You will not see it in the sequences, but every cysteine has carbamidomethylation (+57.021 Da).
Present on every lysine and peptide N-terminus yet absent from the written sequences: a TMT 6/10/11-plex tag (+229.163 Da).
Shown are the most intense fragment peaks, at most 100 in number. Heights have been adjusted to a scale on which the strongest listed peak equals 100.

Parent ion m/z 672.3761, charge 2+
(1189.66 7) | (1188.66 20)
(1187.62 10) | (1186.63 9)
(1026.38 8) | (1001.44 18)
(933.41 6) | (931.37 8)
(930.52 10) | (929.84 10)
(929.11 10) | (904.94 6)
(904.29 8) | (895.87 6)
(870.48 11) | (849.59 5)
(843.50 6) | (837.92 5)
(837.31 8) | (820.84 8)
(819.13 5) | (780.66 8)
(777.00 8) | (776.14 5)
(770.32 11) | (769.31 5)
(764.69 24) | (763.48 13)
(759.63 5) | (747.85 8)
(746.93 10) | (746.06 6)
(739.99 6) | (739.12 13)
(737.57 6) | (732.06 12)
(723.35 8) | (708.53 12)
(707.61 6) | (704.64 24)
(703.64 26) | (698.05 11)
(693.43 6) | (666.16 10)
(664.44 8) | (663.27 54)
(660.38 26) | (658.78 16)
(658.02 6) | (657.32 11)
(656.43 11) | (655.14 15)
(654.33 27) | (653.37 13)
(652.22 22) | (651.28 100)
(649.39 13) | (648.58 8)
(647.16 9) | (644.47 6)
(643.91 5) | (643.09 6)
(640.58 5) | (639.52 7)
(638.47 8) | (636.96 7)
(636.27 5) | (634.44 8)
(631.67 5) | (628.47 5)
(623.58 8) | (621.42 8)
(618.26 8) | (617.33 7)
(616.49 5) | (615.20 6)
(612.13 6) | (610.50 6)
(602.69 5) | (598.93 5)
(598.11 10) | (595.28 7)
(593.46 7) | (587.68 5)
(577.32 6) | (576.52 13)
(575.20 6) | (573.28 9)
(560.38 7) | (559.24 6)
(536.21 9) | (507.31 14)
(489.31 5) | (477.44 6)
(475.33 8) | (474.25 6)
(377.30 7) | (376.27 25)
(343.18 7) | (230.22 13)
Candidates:
- IMFSEMK | 90%
Calculated monoisotopic mass: 1342.7395 Da; Error: -1.3 ppm; Intensity explained: 19%; Backbone bonds with an ion: 6 of 6; Neutral mass: 1342.738 Da
Fragment ions:
* 663.27 = parent-H2O++
* 376.27 = y1+
* 1001.44 = y6+
* 507.31 = y2+
* 708.53 = b4+
* 870.48 = y5+
* 837.31 = b5+
* 621.42 = b3+
* 723.35 = y4+
* 618.26 = y3-H2O+
* 593.46 = a3+
* 377.30 = y1+ isotope
* 343.18 = b1+
* 474.25 = b2+
* 636.27 = y3+
* 489.31 = y2-H2O+

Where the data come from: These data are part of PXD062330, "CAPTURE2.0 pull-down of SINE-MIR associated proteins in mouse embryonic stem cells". Species sampled: Mus musculus. Recorded for this sample: strain: embryonic stem cells; material: cells; extract: CAPTURE2.0 biotin pull-down (biotinylated dCas9 with MIR-targeting sgRNAs). The protease used was trypsin. Peptides were fragmented with CID and the spectra were recorded on Orbitrap Eclipse. MS2 resolution: low (0.5 m/z tolerance).